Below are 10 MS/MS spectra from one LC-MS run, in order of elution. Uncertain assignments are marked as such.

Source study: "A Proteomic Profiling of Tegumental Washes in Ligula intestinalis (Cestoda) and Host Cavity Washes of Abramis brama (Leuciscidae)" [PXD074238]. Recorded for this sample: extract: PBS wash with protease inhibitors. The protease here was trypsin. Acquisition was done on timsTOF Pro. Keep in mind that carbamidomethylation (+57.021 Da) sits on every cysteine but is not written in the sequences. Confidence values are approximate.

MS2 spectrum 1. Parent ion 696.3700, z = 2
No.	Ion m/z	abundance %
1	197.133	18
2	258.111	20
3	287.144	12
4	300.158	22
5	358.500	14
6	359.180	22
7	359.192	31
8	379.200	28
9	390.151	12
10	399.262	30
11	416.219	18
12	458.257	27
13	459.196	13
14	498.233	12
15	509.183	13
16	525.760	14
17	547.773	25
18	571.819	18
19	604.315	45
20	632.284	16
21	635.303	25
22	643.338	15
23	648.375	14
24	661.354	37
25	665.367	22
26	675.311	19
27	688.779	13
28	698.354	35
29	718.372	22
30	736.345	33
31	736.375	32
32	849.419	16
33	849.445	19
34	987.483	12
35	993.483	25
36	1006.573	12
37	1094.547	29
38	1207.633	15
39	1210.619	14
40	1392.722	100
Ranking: unidentified

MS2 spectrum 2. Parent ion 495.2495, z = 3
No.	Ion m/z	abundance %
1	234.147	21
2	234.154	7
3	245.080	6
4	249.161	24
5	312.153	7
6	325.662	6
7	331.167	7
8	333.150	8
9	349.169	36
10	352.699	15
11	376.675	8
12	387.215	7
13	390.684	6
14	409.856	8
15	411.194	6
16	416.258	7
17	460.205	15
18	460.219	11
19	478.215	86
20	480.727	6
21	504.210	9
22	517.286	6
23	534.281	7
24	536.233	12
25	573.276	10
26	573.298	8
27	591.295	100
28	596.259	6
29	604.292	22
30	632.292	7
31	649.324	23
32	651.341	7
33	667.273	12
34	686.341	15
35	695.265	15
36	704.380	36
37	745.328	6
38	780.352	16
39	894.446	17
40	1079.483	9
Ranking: not identified

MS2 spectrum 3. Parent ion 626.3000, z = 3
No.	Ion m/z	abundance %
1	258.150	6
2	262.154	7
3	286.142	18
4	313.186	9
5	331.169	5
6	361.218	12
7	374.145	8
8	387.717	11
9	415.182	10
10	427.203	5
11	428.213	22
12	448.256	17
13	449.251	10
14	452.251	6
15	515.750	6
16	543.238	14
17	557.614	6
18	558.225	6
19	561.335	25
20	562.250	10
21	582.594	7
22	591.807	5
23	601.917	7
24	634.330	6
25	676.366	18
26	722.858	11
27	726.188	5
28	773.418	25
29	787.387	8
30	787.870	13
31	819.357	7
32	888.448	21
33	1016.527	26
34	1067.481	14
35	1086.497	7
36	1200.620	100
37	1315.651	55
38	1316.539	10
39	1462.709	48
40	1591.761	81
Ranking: no reliable match

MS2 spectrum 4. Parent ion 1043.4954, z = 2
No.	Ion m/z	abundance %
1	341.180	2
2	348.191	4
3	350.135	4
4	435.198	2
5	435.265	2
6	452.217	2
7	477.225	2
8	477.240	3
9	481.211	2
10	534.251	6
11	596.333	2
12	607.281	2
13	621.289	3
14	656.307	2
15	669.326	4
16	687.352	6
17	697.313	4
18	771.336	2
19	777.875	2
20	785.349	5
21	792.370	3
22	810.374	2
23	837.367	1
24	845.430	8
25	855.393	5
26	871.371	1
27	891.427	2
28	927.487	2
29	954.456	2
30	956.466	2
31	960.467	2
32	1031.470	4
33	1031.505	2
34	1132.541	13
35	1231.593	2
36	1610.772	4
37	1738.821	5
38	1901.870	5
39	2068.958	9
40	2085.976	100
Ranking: unknown

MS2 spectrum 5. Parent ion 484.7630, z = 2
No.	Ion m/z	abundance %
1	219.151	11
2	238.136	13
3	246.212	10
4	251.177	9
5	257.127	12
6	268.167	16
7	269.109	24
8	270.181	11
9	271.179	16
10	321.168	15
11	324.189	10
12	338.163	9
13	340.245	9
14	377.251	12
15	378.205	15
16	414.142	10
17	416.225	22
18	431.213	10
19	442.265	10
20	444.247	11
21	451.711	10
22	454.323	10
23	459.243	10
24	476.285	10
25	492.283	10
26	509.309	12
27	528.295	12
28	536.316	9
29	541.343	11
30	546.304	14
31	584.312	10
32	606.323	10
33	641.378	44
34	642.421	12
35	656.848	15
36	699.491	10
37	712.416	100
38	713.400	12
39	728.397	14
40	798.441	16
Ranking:
1) (+27.99)-DIALLHMK (outside chance)
What each peak is: y4 at 528.295, b5-H2O at 536.316, y5 at 641.378, y6 at 712.416

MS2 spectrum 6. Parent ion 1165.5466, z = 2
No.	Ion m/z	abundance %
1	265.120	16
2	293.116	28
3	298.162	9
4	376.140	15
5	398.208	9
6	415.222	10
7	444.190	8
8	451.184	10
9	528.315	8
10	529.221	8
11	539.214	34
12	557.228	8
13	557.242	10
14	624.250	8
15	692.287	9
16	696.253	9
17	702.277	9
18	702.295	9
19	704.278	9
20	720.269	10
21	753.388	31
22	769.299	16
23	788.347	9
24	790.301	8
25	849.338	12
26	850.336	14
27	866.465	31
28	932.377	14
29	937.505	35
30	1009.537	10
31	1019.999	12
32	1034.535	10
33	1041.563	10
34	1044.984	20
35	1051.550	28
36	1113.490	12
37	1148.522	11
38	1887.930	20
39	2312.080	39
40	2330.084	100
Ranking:
1) YEYTYETESLNALN(-17.03)GAINGPK (outside chance)
What each peak is: a2 at 265.120, b2 at 293.116, y4-NH3 at 398.208, y4 at 415.222, y5 at 528.315, b4-H2O at 539.214, b4 at 557.228, b5-H2O at 702.277, y8 at 753.388, b6 at 849.338, y9 at 866.465, b7-H2O at 932.377, y10 at 937.505, y11-NH3 at 1034.535, y11 at 1051.550, precursor at 2330.084

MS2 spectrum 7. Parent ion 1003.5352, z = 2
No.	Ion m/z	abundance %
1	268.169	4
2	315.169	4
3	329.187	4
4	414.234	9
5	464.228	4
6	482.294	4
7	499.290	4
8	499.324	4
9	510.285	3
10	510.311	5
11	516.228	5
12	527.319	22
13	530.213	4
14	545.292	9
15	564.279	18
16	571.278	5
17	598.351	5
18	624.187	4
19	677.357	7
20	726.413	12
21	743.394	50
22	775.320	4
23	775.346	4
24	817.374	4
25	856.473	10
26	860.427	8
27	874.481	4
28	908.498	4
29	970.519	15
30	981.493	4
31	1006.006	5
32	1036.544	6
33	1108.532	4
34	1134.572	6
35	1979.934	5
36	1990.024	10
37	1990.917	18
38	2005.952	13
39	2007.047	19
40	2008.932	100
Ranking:
1) VSVQIAQFYNIPTPTEAK (probable)
Formula: C92H144N22O28; Backbone bonds with an ion: 8 of 17; Order not shown by the fragments: V1-Q4, F8-Y9, P12-T13, P14-K18
What each peak is: b4 at 414.234, a5 at 499.324, b5 at 527.319, y5 at 545.292, b6 at 598.351, b7 at 726.413, y7 at 743.394, y8 at 856.473, y9 at 970.519, b9 at 1036.544

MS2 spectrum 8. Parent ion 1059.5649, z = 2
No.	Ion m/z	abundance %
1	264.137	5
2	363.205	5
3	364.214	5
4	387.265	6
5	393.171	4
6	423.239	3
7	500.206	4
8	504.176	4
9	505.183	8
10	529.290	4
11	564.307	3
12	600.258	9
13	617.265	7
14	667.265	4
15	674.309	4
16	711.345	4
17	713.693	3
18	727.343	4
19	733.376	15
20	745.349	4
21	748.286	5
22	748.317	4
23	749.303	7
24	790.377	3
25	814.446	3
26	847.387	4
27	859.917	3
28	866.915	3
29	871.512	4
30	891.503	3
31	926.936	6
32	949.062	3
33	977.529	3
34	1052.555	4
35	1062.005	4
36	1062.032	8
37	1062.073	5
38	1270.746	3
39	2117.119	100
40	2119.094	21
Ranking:
1) EGADMLMVKPGLPYLDIVR selected as M+1 (uncertain)
What each peak is: y3 at 387.265, b5 at 504.176, b5 isotope at 505.183, b6 at 617.265, b7 at 748.286, y11 at 1270.746

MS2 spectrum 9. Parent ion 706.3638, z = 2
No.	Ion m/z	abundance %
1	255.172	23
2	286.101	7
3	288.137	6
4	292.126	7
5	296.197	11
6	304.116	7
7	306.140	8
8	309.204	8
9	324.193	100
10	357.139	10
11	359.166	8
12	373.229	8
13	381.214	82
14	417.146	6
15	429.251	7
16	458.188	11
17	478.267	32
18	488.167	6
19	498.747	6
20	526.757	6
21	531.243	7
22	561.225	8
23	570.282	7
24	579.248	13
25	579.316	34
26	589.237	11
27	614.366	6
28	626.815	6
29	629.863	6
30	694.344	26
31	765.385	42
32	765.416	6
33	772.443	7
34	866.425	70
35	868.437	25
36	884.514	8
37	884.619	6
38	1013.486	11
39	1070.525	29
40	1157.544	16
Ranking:
1) (+27.99)-LLSGFTADTSMLK (probable)
Formula: C62H102N14O21S; Backbone bonds with an ion: 8 of 12; Order not shown by the fragments: L1-L2, S10-K13
What each peak is: b2 at 255.172, int. DTS-H2O at 286.101, int. DTS at 304.116, b3-H2O at 324.193, y3-H2O at 373.229, b4-H2O at 381.214, y4 at 478.267, y9-NH3^2 at 498.747, y10-H2O^2 at 526.757, y11-H2O^2 at 570.282, y5 at 579.316, y12-H2O^2 at 626.815, y6 at 694.344, y7 at 765.385, y8 at 866.425, y9 at 1013.486, y10 at 1070.525, y11 at 1157.544

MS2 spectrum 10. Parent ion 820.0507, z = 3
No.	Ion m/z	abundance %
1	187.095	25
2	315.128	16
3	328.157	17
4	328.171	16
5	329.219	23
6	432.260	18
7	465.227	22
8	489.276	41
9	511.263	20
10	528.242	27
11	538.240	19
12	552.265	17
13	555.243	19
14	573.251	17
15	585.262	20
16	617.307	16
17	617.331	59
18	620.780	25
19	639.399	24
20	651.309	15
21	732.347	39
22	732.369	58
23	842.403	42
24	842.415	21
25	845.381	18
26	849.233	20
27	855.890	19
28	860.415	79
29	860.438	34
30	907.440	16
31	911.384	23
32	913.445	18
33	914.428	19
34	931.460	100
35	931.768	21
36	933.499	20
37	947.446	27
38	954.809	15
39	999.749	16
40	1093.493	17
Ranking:
1) EM(+15.99)LDEVELFFGSLAQDQGSGLR selected as M+1 (probable)
Formula: C106H165N27O38S; Backbone bonds with an ion: 6 of 21; Order not shown by the fragments: E1-L13, S19-R22
What each peak is: int. AQD at 315.128, y4 at 432.260, y5 at 489.276, y6 at 617.331, y7 at 732.369, y8-H2O at 842.415, y8 at 860.415, y9-H2O at 913.445, y9-NH3 at 914.428, y9 at 931.460